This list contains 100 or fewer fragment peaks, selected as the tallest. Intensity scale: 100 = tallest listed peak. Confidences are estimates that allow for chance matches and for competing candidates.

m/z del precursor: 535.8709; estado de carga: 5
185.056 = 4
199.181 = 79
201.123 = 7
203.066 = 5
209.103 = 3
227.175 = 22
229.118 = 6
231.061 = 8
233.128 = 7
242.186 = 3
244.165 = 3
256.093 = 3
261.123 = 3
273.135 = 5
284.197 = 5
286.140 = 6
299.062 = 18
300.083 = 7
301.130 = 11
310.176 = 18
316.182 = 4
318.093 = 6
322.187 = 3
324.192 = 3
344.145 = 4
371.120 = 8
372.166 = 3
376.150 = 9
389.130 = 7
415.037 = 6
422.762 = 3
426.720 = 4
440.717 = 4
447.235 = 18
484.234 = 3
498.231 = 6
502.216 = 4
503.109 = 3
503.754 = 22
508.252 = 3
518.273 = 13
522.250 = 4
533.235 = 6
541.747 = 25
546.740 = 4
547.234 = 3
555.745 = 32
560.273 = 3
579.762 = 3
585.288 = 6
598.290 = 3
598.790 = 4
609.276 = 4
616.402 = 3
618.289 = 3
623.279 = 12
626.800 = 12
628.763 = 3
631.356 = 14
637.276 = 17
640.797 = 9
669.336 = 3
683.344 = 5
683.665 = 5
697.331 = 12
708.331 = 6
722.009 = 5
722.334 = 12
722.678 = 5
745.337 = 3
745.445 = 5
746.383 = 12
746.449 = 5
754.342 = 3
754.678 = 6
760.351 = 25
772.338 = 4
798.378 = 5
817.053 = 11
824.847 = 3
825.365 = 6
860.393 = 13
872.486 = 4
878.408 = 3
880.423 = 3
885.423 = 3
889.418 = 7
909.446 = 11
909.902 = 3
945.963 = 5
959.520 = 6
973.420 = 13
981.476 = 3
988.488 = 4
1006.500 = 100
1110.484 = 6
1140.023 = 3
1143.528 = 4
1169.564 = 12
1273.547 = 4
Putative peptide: ILGLDDSALKDNNHYPYDLAHYK
Est. probability: 99%
Also possible: n/a
Monoisotopic mass: 2674.3027 Da
Matched intensity: 61%
Bond coverage: 17 of 22
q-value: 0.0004
Precursor neutral mass: 2674.318 Da
Order taken from the database: D11-H14, Y22-K23
Annotation:
- 1006.500: y8+
- 199.181: a2+
- 760.351: y19+++
- 503.754: y8++
- 227.175: b2+
- 447.235: y3+
- 310.176: y2+
- 631.356: y5+
- 518.273: y4+
- 697.331: internal PYDLAH
- 746.383: y6+
- 1169.564: y9+
- 817.053: y21+++
- 301.130: internal HY
- 909.446: y7+
- 376.150: internal PYD
- 231.061: internal DD
- 233.128: internal YP-CO
- 201.123: internal LD-CO
- 889.418: y14++
- 389.130: internal DDSA
- 300.083: internal DDS-H2O
- 585.288: y9++
- 318.093: internal DDS
- 825.365: y13++
- 286.140: internal GLD
- 229.118: internal LD
- 722.009: y18+++
- 683.665: y17+++
- 284.197: b3+
- 945.963: y15++
- 203.066: internal DS
- 273.135: internal HY-CO
- 185.056: internal DS-H2O
- 988.488: y8-H2O+
- 316.182: y5++
- 344.145: internal LDD
- 322.187: internal LAH
- 1140.023: y19++
- 242.186: internal LK
- 560.273: internal PYDLA
- 261.123: internal YP
- 981.476: y16++
- 209.103: internal AH
- 372.166: internal AHY

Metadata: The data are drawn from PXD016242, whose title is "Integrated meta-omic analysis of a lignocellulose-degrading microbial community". Sample details: organism: SEM1b microbial consortium (Ruminiclostridium thermocellum, Coprothermobacter proteolyticus, Methanothermobacter thermautotrophicus and others); material: cells from culture; medium: spruce cellulose medium; time: 38 h. Proteins were subjected to digestion with trypsin. For these measurements the instrument was Q Exactive and fragmentation was done by HCD.